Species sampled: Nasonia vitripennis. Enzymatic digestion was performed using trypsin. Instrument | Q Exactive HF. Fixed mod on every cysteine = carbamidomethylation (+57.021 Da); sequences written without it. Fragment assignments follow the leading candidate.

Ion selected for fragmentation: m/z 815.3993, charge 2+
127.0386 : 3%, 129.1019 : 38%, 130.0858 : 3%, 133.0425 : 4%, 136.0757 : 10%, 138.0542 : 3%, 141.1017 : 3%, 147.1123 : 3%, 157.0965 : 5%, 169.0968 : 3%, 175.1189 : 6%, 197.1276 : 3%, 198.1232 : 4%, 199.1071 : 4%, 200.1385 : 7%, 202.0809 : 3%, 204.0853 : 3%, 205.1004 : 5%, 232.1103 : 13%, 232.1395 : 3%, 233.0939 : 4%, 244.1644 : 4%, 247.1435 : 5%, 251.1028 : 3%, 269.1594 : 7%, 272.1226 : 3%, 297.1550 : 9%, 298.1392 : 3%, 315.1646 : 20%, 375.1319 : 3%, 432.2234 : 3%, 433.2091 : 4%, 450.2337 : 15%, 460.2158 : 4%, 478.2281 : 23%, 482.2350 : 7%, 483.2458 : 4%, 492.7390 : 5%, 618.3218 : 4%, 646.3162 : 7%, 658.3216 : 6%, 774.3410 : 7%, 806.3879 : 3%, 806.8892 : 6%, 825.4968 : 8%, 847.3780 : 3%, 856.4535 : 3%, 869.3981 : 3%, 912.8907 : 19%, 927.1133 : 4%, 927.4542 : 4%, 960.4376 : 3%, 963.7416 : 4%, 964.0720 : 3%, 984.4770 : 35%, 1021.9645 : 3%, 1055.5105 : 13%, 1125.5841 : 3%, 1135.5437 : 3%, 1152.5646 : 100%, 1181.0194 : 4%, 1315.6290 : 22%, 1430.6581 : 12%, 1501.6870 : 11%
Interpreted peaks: 136.0757 = Imm-Y, 141.1017 = internal-PA-CO, 169.0968 = internal-PA, 175.1189 = y1, 200.1385 = b2, 232.1395 = y2, 251.1028 = internal-SY, 297.1550 = b3-H2O, 298.1392 = b3-NH3, 315.1646 = b3, 450.2337 = a4, 460.2158 = b4-H2O, 478.2281 = b4, 482.2350 = y4, 492.7390 = y8^2+, 618.3218 = a6, 646.3162 = b6, 658.3216 = y11^2+, 774.3410 = y6, 806.3879 = prec-H2O^2+, 806.8892 = prec-NH3^2+, 856.4535 = b8, 984.4770 = y8, 1055.5105 = y9, 1135.5437 = y10-NH3, 1152.5646 = y10, 1315.6290 = y11, 1430.6581 = y12, 1501.6870 = y13
Match: KADYPAPIYESYGR
Reliability: almost certain, 99%
Mods: none
Theoretical neutral mass: 1628.7835 Da
Precursor error: +0.4 ppm
Matched intensity: 65%
Bonds covered: 10 of 13
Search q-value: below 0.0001
Organism: Nasonia vitripennis
Neutral mass: 1628.784 Da
Residues whose order the peaks leave open: P7-I8, Y9-E10, S11-Y12